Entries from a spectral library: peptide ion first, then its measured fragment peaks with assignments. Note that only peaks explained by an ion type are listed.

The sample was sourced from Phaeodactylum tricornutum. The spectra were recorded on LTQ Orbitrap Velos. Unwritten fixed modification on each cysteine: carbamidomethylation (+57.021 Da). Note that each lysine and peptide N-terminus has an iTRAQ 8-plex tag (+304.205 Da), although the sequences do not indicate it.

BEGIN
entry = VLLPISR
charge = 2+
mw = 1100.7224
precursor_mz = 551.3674
idx, MZ, I(rel), annotation
1, 112.086, 0.15, Imm-R-NH3
2, 158.091, 0.22, y1-NH3
3, 175.118, 0.95, y1
4, 183.148, 0.54, int. LP-CO
5, 211.144, 0.40, int. LP
6, 245.124, 0.25, y2-NH3
7, 262.150, 0.21, y2
8, 298.176, 0.15, int. PIS
9, 305.208, 0.26, intact tag
10, 358.205, 0.12, y3-NH3
11, 376.284, 0.24, a1
12, 404.276, 1.00, b1
13, 455.260, 0.68, y4-NH3
14, 472.285, 0.76, y4
15, 517.361, 0.42, b2
16, 585.372, 0.28, y5
17, 630.442, 0.31, b3
18, 698.456, 0.52, y6
END
Conf.: 99%

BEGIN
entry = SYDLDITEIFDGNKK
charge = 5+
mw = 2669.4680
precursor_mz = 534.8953
idx, MZ, I(rel), annotation
1, 136.076, 0.51, Imm-Y
2, 201.123, 0.38, int. DL-CO
3, 203.102, 0.22, int. TE-CO
4, 215.138, 0.10, int. IT
5, 229.118, 0.15, int. DL
6, 231.098, 0.19, int. TE
7, 330.170, 0.10, int. DIT
8, 344.143, 0.13, int. DLD
9, 392.245, 0.22, b1
10, 442.309, 0.14, y2^2
11, 451.315, 0.56, y1
12, 459.210, 0.13, int. DITE
13, 499.326, 0.15, y3^2
14, 527.844, 0.41, y4^2
15, 555.304, 0.13, b2
16, 585.355, 0.50, y5^2
17, 658.890, 0.75, y6^2
18, 670.332, 1.00, b3
19, 715.433, 0.25, y7^2
20, 779.954, 0.10, y8^2
21, 783.409, 0.15, b4
22, 830.475, 0.19, y9^2
23, 830.979, 0.23, y9^2+i
24, 898.443, 0.81, b5
25, 1011.528, 0.13, b6
END
Conf.: 99%

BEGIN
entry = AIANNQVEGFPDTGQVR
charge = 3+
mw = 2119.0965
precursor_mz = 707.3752
idx, MZ, I(rel), annotation
1, 175.119, 0.11, y1
2, 376.248, 0.26, b1
3, 377.695, 0.08, y7-H2O^2
4, 386.701, 0.14, y7^2
5, 489.331, 0.40, b2
6, 560.315, 0.36, y5
7, 560.368, 0.25, b3
8, 674.412, 0.18, b4
9, 675.345, 0.13, y6
10, 772.394, 1.00, y7
11, 788.452, 0.18, b5
12, 916.513, 0.35, b6
13, 919.458, 0.13, y8
14, 976.484, 0.47, y9
15, 1015.578, 0.11, b7
16, 1087.517, 0.09, y10-H2O
17, 1105.527, 0.60, y10
18, 1201.642, 0.16, b9
19, 1204.595, 0.24, y11
END
Conf.: 99%

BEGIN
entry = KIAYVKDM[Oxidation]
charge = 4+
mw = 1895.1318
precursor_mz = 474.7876
idx, MZ, I(rel), annotation
1, 136.076, 0.51, Imm-Y
2, 166.053, 0.31, y1
3, 217.082, 0.26, y2-CH4SO
4, 263.070, 0.12, y2-H2O
5, 281.080, 0.44, y2
6, 305.215, 0.11, intact tag
7, 369.256, 0.56, b1^2
8, 425.799, 0.44, b2^2
9, 461.318, 1.00, b3^2
10, 539.358, 0.46, b6^3
11, 542.849, 0.62, b4^2
12, 548.332, 0.11, int. KD
13, 577.699, 0.26, b7^3
14, 592.383, 0.18, b5^2
15, 649.381, 0.14, y3-CH4SO
16, 713.378, 0.19, y3
17, 812.448, 0.04, y4
END
Conf.: 99%

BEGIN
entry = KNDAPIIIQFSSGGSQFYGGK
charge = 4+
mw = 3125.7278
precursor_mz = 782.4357
idx, MZ, I(rel), annotation
1, 101.070, 0.08, Imm-Q
2, 136.075, 0.21, Imm-Y
3, 216.098, 0.06, int. SQ
4, 242.149, 0.06, int. IQ
5, 248.139, 0.04, int. QF-CO
6, 276.135, 0.06, int. QF
7, 364.714, 0.05, y4^2
8, 451.318, 0.12, y1
9, 483.792, 0.15, b3^2
10, 508.337, 0.15, y2
11, 519.310, 0.19, b4^2
12, 565.358, 0.74, y3
13, 567.834, 0.09, b5^2
14, 624.380, 0.65, b6^2
15, 680.920, 1.00, b7^2
16, 728.421, 0.67, y4
17, 737.463, 0.62, b8^2
18, 801.492, 0.68, b9^2
19, 875.028, 0.21, b10^2
20, 875.483, 0.29, y5
21, 909.533, 0.05, b11-H2O^2
22, 918.542, 0.09, b11^2
23, 953.554, 0.05, b12-NH3^2
24, 966.583, 0.09, b3
25, 1003.549, 0.07, y6
26, 1037.617, 0.07, b4
27, 1053.597, 0.07, b15-H2O^2
28, 1062.596, 0.09, b15^2
29, 1090.577, 0.04, y7
30, 1126.613, 0.06, b16^2
31, 1247.746, 0.06, b6
32, 1360.844, 0.06, b7
33, 1473.923, 0.09, b8
END
Conf.: 99%

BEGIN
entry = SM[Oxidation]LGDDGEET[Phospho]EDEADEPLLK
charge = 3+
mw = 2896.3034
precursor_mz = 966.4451
idx, MZ, I(rel), annotation
1, 183.149, 0.23, int. PL-CO
2, 211.144, 0.15, int. PL
3, 245.076, 0.26, int. ED
4, 305.210, 0.18, intact tag
5, 387.768, 0.21, y4^2
6, 392.235, 0.17, b1
7, 451.314, 0.88, y1
8, 539.272, 0.22, b2
9, 564.394, 0.53, y2
10, 652.359, 0.28, b3
11, 677.487, 0.20, y3
12, 774.533, 1.00, y4
13, 824.399, 0.28, b5
14, 875.441, 0.14, b6-CH4SO
15, 903.572, 0.17, y5
16, 939.436, 0.19, b6
17, 1018.600, 0.27, y6
18, 1061.500, 0.16, b8-CH4SO
19, 1125.487, 0.43, b8
20, 1254.551, 0.14, b9
END
Conf.: 99%